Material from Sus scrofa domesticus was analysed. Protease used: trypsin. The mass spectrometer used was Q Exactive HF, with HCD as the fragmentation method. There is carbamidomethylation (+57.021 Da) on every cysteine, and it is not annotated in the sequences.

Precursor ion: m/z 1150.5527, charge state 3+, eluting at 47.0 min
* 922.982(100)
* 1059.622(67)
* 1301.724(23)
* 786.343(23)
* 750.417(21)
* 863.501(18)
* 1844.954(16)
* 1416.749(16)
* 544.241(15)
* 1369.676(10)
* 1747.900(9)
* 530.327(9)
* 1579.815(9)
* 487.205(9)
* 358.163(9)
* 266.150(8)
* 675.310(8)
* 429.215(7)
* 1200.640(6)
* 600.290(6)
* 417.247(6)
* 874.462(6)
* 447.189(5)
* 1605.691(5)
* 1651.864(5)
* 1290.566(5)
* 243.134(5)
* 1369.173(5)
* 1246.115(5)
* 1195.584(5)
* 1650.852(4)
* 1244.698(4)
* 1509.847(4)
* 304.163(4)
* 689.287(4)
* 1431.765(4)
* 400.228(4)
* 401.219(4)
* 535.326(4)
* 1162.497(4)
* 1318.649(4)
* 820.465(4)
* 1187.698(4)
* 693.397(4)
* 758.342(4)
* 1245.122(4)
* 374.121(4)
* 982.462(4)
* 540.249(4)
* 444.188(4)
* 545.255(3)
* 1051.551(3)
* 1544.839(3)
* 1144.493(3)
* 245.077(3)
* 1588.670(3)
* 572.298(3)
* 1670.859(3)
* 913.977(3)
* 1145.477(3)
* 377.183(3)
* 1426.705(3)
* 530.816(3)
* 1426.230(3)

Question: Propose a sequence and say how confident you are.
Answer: ISNVGEDSCTVQWEPPAYDGGQPVLGYILER [99%]

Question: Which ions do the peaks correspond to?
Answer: 243.134 internal LE, 245.077 internal ED, 266.150 internal PPA, 304.163 y2, 417.247 y3, 429.215 internal PPAY, 444.188 internal QWE, 447.189 internal PAYD, 530.327 y4, 544.241 internal PPAYD, 693.397 y5, 750.417 y6, 863.501 y7, 874.462 y16^2, 913.977 y17-H2O^2, 922.982 y17^2, 1059.622 y9, 1144.493 b11-H2O, 1145.477 b11-NH3, 1162.497 b11, 1244.698 y11, 1290.566 b12, 1301.724 y12, 1416.749 y13, 1579.815 y14, 1588.670 b14-NH3, 1605.691 b14, 1650.852 y15, 1651.864 y15+i, 1747.900 y16, 1844.954 y17

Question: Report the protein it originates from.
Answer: Myosin-binding protein C, cardiac-type (A0A8D1JYK6), residues 965 to 995 (other genes whose proteins hold it: 26).

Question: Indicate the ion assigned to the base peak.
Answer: At m/z 922.982: y17^2, corresponding to the last 17 residues (PPAYDGGQPVLGYILER), charge 2+.

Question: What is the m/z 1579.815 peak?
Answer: m/z 1579.815 is due to y14, that is, the last 14 residues (YDGGQPVLGYILER), charge 1+.

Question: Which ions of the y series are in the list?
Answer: y2, y3, y4, y5, y6, y7, y9, y11, y12, y13, y14, y15, y16 and y17.